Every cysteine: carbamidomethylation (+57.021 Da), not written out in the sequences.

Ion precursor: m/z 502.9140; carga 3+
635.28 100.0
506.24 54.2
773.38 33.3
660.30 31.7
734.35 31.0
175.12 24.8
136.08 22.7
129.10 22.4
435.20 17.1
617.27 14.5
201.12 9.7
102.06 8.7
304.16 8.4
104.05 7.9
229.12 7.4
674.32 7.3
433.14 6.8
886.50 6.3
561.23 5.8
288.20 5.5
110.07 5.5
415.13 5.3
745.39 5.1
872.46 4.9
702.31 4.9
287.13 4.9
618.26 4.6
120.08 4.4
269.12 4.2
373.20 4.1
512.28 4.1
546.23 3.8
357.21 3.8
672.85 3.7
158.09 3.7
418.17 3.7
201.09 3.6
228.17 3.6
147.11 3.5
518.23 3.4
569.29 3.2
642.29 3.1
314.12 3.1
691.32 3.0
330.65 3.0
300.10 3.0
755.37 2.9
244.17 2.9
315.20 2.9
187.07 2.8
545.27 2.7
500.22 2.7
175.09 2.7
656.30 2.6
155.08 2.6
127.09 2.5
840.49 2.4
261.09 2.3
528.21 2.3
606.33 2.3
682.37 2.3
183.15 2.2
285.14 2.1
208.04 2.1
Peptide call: VKEGMN[+0.9840]IVEAMER
Estimated probability: 0.95
Modifications: deamidation on N6
Elemental formula: C62H107N17O22S2
Calculated mass: 1505.7218 Da
Error: -1.1 ppm
From protein: Peptidyl-prolyl cis-trans isomerase A (PPIA, P62937)
Location: 132-144
Annotation: 102.06 [immonium E] | 104.05 [immonium M] | 158.09 [y1-NH3] | 175.12 [y1] | 187.07 [int(EG)] | 201.09 [int(EA)] | 201.12 [int(N[+0.9840]I-CO)] | 228.17 [b2] | 229.12 [int(N[+0.9840]I)] | 261.09 [int(ME)] | 287.13 [y2-NH3] | 304.16 [y2] | 330.65 [b6²⁺] | 357.21 [b3] | 418.17 [y3-NH3] | 433.14 [int(EGMN[+0.9840])] | 435.20 [y3] | 506.24 [y4] | 545.27 [b5] | 617.27 [y5-H2O] | 635.28 [y5] | 642.29 [b6-H2O] | 660.30 [b6] | 734.35 [y6] | 745.39 [a7] | 755.37 [b7-H2O] | 773.38 [b7] | 872.46 [b8]

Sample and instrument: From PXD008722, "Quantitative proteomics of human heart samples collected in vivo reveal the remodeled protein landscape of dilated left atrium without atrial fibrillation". In terms of species, the sample is from Homo sapiens. The protease here was trypsin. Acquisition details: instrument Q Exactive, fragmentation HCD.